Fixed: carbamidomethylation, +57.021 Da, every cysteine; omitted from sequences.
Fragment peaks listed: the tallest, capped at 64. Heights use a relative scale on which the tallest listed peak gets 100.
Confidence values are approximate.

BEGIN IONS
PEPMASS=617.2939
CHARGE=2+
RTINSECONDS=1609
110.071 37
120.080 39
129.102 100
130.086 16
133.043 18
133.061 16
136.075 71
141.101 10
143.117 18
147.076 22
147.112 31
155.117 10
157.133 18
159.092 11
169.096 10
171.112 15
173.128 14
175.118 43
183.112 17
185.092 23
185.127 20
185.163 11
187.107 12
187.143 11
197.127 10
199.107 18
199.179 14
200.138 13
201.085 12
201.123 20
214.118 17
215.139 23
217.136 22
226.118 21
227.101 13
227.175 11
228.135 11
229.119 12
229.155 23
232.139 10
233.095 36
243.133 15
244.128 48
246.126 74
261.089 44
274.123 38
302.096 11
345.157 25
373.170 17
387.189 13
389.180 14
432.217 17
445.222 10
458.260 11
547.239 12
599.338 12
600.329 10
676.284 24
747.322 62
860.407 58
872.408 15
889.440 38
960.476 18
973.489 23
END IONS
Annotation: 175.118 = y1 +R, 232.139 = y2 +G, 432.217 = y4 +AE, 547.239 = y5 +D, 274.123 = y5 2+, 676.284 = y6 +E, 747.322 = y7 +A, 860.407 = y8 +L, 973.489 = y9 +I, 261.089 = b2 +EM, 233.095 = a2
Ranking:
1) EMILAEDAEGR (prob. 0.99)
Bonds covered: 8 of 10 | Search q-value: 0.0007 | Stretches of unproven order: E1-M2, A8-E9

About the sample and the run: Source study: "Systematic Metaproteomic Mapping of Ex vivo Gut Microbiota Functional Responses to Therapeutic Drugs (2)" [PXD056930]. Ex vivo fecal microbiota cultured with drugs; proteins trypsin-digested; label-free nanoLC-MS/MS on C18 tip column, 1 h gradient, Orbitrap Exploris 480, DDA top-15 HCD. The sample: organism: human gut metagenome; material: feces (ex vivo cultured gut microbiota). Proteins were digested with trypsin. MS/MS on Orbitrap Exploris 480, fragmentation by HCD.